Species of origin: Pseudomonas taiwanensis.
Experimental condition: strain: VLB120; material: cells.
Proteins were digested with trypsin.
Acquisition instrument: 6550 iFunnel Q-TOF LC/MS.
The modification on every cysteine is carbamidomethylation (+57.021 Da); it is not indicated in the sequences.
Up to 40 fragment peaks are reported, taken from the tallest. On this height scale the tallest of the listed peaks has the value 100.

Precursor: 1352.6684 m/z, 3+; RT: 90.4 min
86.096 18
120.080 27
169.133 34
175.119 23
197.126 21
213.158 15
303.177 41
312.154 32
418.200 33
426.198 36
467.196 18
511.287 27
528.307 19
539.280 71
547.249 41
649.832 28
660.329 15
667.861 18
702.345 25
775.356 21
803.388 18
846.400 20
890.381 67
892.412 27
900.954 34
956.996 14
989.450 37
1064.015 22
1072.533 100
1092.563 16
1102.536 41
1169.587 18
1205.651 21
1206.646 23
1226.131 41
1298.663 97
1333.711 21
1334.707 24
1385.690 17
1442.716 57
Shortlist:
1) VLTVDLHADQIQGFFDIPVDNIYGSPVLVDDIEDQR - 99%
Formula: C182H279N45O60; Theoretical neutral mass: 4055.0164 Da; Precursor error: -8.1 ppm; Explained intensity: 89%; Bonds covered: 20 of 35; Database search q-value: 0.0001; Taxon: Pseudomonas taiwanensis; Precursor neutral mass: 4054.983 Da
Labelled peaks: y1 175.119, y2 303.177, y3 418.200, y4 547.249, y5 660.329, y6 775.356, y7 890.381, y8 989.450, y9 1102.536, y11 1298.663, y11++ 649.832, y12 1385.690, y13 1442.716, y14++ 803.388, y19++ 1072.533, b2 213.158, b5 528.307, b10 1092.563, b11 1205.651, b12 1333.711, b17++ 956.996, b21++ 1169.587, b22++ 1226.131, y19-NH3++ 1064.015, int PV-CO 169.133, int PV 197.126, int PVD 312.154, int PVDN 426.198, int PVDNI 539.280, int PVDNIY 702.345, immonium L/I 86.096, immonium F 120.080, b11 13C 1206.646, b12 13C 1334.707